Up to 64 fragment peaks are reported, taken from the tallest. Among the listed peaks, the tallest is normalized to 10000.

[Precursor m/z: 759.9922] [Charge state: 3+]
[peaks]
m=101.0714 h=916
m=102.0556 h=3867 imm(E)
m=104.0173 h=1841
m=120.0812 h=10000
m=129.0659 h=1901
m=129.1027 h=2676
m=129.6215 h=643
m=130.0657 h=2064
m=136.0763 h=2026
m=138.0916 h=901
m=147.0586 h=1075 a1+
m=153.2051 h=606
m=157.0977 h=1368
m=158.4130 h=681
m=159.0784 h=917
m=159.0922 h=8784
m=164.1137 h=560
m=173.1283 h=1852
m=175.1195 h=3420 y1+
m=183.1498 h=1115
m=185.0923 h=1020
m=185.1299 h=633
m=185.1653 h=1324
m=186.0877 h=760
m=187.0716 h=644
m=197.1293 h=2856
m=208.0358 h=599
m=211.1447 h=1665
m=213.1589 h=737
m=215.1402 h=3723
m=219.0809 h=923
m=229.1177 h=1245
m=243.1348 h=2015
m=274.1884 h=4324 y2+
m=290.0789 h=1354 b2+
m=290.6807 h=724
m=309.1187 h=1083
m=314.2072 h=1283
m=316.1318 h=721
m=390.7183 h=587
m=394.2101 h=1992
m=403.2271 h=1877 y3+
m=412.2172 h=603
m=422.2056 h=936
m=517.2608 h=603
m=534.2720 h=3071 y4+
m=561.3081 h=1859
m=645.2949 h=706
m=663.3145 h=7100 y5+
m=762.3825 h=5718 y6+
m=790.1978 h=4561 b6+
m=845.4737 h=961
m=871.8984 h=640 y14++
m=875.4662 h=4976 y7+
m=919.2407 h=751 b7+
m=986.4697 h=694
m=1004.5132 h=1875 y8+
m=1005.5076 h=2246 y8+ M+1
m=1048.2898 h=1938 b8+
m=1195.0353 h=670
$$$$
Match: C[+71.0371]DM[+15.9949]VDDEELLELVEMEVR with an aluminium ion in place of three protons (+23.958 Da); the site is not settled (low, 40%)
Precursor neutral mass: 2276.955 Da

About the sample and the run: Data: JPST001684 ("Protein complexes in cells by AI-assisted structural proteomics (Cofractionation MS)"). The analysed material came from Bacillus subtilis subsp. subtilis str. 168. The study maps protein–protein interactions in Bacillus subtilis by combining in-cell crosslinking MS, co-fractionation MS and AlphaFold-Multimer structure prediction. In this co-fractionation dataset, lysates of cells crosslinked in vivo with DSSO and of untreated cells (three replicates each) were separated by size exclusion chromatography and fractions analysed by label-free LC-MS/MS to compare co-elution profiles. Sample details: strain: 168. Peptides were produced with trypsin as the protease. Mass spectrometer used: Q Exactive.